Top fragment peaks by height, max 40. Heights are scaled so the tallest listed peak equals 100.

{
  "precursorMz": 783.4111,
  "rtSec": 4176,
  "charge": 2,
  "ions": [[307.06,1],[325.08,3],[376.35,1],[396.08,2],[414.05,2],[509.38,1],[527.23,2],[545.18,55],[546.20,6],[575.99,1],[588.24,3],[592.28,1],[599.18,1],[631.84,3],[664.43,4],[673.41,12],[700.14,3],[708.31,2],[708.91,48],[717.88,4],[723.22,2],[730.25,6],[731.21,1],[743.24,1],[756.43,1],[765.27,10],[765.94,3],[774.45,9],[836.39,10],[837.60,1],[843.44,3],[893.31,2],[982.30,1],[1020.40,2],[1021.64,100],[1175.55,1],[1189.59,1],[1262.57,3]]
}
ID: (+229.16)-FTNMLGQPGSTAL [0.99]
Mods: a TMT 6/10/11-plex tag on the N-terminus
Formula: C66[13C]4H113N16[15N]O21S
Calculated monoisotopic mass: 1564.8122 Da
Mass error: -2.9 ppm
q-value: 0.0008
Protein's organism: Homo sapiens
Peptide ends: one end was not made by the enzyme
Order not shown by the fragments: F1-M4, P8-G9, T11-L13
Annotation:
y6-H2O	527.23
y6	545.18
y6 13C	546.20
y7	673.41
b4	723.22
y8	730.25
y8 13C	731.21
precursor-H2O++	774.45
b5	836.39
y9	843.44
b6	893.31
b7	1021.64
b9	1175.55
b10	1262.57

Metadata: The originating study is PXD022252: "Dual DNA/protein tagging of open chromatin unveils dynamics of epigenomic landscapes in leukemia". The origin of the sample is Homo sapiens. The study introduces iDAPT, a combined transposase/peroxidase method that tags DNA and proteins at accessible chromatin, and uses iDAPT-MS to identify proteins bound to open chromatin. It was applied to human leukemia cell lines, including granulocytic differentiation of acute promyelocytic leukemia cells. Conditions are multiplexed by TMT labelling within each run. The proteins underwent trypsin digestion. The peptide ions were fragmented by CID; the mass spectrometer was LTQ Orbitrap. Fragments were measured at unit resolution, so match them within 0.5 m/z.